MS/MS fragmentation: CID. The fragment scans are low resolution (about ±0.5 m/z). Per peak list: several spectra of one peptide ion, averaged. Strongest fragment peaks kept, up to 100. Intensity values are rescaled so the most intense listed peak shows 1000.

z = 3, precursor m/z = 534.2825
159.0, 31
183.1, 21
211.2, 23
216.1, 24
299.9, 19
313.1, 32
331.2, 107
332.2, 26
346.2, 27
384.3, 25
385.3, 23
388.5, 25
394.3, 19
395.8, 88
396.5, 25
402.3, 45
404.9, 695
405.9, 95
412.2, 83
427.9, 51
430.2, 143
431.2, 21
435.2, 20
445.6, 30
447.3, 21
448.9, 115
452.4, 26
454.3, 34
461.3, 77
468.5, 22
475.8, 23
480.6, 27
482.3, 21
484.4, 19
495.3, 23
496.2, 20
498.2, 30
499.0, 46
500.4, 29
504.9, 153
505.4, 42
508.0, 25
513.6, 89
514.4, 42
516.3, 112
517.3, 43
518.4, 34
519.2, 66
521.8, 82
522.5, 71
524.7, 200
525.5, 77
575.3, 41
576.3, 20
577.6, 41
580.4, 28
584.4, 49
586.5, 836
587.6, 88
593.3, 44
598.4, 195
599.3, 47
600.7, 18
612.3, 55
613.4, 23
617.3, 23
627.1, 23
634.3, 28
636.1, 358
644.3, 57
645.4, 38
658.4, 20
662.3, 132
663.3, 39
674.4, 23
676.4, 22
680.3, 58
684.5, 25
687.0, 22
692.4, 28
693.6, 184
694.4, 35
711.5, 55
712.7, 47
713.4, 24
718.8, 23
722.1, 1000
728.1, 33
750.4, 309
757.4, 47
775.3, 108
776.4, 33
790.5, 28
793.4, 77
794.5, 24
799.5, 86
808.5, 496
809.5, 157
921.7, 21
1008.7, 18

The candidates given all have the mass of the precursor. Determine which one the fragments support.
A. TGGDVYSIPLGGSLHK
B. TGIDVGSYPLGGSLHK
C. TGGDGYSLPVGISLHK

(A)

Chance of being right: 99%
Peak identities: 484.4 y4 | 598.4 y6 | 711.5 y7 | 808.5 y8 | 404.9 y8 2+ | 921.7 y9 | 1008.7 y10 | 504.9 y10 2+ | 586.5 y11 2+ | 636.1 y12 2+ | 693.6 y13 2+ | 722.1 y14 2+ | 750.4 y15 2+ | 216.1 b3 | 331.2 b4 | 430.2 b5 | 593.3 b6 | 680.3 b7 | 793.4 b8 | 395.8 y8-H2O 2+ | 412.2 b5-H2O | 662.3 b7-H2O | 521.8 b11-H2O 2+ | 431.2 b5 isotope | 599.3 y6 isotope | 663.3 b7-H2O isotope | 794.5 b8 isotope | 809.5 y8 isotope